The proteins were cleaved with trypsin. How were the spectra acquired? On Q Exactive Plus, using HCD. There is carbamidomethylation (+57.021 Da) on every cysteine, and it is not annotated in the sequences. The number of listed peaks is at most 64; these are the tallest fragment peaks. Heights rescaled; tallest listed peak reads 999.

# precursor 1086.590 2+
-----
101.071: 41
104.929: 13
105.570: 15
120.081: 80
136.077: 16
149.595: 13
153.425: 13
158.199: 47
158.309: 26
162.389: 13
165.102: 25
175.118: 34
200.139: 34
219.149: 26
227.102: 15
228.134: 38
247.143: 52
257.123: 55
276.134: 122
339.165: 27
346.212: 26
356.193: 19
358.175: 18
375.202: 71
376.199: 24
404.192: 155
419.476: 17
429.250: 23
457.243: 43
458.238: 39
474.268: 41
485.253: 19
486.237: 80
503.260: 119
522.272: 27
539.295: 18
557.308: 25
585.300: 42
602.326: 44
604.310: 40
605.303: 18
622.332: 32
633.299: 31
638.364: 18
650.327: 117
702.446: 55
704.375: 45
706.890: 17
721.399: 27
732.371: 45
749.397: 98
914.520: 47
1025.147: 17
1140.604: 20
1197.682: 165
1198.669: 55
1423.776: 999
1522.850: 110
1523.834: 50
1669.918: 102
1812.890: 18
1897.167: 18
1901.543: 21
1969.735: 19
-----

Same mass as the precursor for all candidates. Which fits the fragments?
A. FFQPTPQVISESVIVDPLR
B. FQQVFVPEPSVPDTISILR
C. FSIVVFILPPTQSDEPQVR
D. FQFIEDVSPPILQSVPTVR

FQQVFVPEPSVPDTISILR, choice B.

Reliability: 0.99
Peaks accounted for:
175.118 y1
702.446 y6
914.520 y8
1197.682 y11
1423.776 y13
1522.850 y14
1669.918 y15
276.134 b2
404.192 b3
503.260 b4
650.327 b5
749.397 b6
485.253 b4-H2O
486.237 b4-NH3
633.299 b5-NH3
732.371 b6-NH3
376.199 a3
622.332 a5
721.399 a6
200.139 int(QV-CO)
219.149 int(VF-CO)
227.102 int(PE)
228.134 int(QV)
247.143 int(VF)
257.123 int(QQ)
346.212 int(VFV)
356.193 int(QQV)
375.202 int(QVF)
474.268 int(QVFV)
101.071 imm(Q)
120.081 imm(F)